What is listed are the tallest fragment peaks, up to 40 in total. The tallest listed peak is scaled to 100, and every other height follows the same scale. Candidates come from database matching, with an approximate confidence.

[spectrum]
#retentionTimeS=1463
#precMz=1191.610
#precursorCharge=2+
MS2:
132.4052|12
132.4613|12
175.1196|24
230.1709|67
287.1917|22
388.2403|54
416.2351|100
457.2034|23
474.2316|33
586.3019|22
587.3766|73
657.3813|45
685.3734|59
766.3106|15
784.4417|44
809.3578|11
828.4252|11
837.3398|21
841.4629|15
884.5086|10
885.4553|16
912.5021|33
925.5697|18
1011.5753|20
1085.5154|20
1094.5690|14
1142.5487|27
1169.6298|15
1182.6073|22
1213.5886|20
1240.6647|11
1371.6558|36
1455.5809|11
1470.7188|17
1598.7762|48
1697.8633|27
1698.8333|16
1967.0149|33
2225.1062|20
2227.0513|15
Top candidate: [TMT6plex]-GEP[Oxidation]GVVGAVGTAGP[Oxidation]SGPSGLP[Oxidation]GER
Est. probability: 0.70
Precursor neutral mass: 2381.205 Da
What each peak is:
- 175.1196: y1
- 230.1709: whole tag
- 287.1917: b1
- 388.2403: a2
- 416.2351: b2
- 457.2034: y4-NH3
- 474.2316: y4
- 586.3019: b4
- 657.3813: a5
- 685.3734: b5
- 784.4417: b6
- 828.4252: y8
- 841.4629: b7
- 884.5086: a8
- 885.4553: y9
- 912.5021: b8
- 1011.5753: b9
- 1085.5154: y11
- 1142.5487: y12
- 1169.6298: b11
- 1182.6073: precursor-H2O++
- 1213.5886: y13
- 1240.6647: b12
- 1371.6558: y15
- 1470.7188: y16
- 1598.7762: y18
- 1697.8633: y19
- 1967.0149: y22

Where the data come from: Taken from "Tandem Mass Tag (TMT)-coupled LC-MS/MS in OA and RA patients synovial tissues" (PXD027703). Species: Homo sapiens. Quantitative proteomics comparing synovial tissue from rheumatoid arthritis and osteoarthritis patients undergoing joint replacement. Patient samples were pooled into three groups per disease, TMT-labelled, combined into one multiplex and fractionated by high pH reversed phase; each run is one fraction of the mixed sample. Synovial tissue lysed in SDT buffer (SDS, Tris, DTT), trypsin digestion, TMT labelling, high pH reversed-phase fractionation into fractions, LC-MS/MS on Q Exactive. Sample conditions: run type: fraction series; material: synovial tissue; mixed groups: rheumatoid arthritis pools and osteoarthritis pools; extract: high pH reversed-phase peptide fraction. Proteolysis was carried out with trypsin. Note that the data were acquired on Q Exactive with HCD fragmentation.